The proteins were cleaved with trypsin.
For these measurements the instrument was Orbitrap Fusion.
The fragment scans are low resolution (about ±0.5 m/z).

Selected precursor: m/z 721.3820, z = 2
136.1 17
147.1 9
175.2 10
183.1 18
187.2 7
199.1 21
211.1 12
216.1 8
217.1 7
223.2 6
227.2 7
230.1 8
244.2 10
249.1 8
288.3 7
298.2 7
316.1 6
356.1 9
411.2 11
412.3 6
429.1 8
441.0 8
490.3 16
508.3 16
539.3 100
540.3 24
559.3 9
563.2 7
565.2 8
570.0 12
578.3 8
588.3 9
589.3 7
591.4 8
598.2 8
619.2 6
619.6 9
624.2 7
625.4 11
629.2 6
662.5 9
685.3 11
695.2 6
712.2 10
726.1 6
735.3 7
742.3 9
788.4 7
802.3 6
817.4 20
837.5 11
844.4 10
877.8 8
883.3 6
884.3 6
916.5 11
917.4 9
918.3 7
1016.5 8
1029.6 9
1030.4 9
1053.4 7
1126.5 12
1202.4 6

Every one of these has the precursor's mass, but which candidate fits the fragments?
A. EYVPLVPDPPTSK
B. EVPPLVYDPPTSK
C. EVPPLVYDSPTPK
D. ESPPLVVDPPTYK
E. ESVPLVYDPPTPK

E. Matched b and y ions by option: 1 for A, 1 for B, 2 for C, 7 for D and 11 for E.

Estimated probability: 99%
Assignments: y(5) (539.3) | y(5) M+1 (540.3) | b(2)-H2O (199.1) | y(7) (817.4) | imm(Y) (136.1) | b(5)-H2O (508.3) | y(10) (1126.5) | b(6) (625.4) | y(8) (916.5) | precursor-H2O^2+ (712.2) | y(2) (244.2) | y(1) (147.1) | y(9) (1029.6) | y(2)-NH3 (227.2) | b(7) (788.4) | b(3)-H2O (298.2) | b(2) (217.1) | a(3) (288.3) | b(3) (316.1)